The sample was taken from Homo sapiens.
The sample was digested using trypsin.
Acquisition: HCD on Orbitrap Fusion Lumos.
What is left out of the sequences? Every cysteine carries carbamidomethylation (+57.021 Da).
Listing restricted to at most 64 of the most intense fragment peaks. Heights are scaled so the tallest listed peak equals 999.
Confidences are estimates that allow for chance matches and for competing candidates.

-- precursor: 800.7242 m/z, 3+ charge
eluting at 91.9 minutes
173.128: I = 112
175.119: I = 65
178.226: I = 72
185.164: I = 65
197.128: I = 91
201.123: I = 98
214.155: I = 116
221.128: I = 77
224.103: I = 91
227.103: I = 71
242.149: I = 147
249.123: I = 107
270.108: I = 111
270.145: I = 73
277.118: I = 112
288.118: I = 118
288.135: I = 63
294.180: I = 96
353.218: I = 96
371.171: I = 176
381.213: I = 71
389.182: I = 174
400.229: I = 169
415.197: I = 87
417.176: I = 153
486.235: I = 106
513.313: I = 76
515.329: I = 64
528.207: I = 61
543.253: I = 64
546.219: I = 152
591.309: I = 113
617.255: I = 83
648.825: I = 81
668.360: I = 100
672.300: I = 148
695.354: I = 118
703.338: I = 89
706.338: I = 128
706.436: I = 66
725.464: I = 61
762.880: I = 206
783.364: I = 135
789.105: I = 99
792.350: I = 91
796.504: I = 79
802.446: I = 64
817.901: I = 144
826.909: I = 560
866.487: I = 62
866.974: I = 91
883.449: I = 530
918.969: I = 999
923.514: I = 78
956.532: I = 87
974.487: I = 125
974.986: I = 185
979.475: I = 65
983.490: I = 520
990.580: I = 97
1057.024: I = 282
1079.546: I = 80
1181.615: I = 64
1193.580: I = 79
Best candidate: EGTFEAIQLDDERIDSLSSFK
Posterior probability: 0.99
Elemental formula: C104H162N26O39 | Precursor mass error: +0.6 ppm | Matched intensity: 63% | Cleavages seen: 12 of 20 | Protein match: Collagen alpha-2(VI) chain (COL6A2, P12110) | Precursor neutral mass: 2399.151 Da
Peaks accounted for: int. SL-CO = 173.13, int. SL = 201.12, int. IQ-CO = 214.16, int. TF-CO = 221.13, int. IQ = 242.15, int. TF = 249.12, b3-H2O = 270.11, int. FE = 277.12, b3 = 288.12, y2 = 294.18, y3 = 381.21, b4-H2O = 417.18, b5-H2O = 546.22, y10(2+) = 591.31, b6-H2O = 617.26, y11(2+) = 648.83, y6 = 668.36, y12(2+) = 706.34, y13(2+) = 762.88, y14-H2O(2+) = 817.90, y14(2+) = 826.91, y15(2+) = 883.45, y16(2+) = 918.97, y17-H2O(2+) = 974.49, y17-NH3(2+) = 974.99, y17(2+) = 983.49, y18(2+) = 1057.02, y10 = 1181.62